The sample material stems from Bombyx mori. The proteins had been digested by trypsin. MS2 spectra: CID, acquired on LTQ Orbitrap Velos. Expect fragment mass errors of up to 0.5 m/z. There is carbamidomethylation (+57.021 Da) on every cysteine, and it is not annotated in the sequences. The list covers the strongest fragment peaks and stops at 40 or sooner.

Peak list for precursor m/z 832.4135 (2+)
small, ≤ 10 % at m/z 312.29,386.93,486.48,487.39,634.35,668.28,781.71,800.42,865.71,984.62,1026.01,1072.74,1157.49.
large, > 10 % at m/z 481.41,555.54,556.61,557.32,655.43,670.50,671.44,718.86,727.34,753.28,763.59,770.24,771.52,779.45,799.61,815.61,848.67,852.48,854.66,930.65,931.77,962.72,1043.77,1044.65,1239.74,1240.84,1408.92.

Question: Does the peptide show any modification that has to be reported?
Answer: Yes. To be listed: cyclisation to pyroglutamate on the N-terminus.

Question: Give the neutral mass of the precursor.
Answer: 1662.812 Da, calculated as (m/z − 1.00728) × 2.

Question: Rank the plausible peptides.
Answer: {"(-17.03)-QVTLPVLMEDENHR": "99%"}

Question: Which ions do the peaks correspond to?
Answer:
1239.74 y(10)
930.65 y(7)
1240.84 y(10) isotope
670.50 y(5)
799.61 y(6)
1043.77 y(8)
931.77 y(7) isotope
555.54 y(4)
848.67 b(8)-17
312.29 y(2) or b(3)
865.71 b(8)
800.42 y(6) isotope
668.28 y(11)-18^2+

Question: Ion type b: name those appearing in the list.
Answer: b8.

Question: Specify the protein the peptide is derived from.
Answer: Constitutive coactivator of PPAR-gamma-like protein 1 (A0A8R2DP16), residues 464 to 477; it is shared, with other genes numbering 1.

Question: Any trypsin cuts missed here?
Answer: Missed cleavages: none.

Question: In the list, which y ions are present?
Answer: y4, y5, y6, y7, y8 and y10.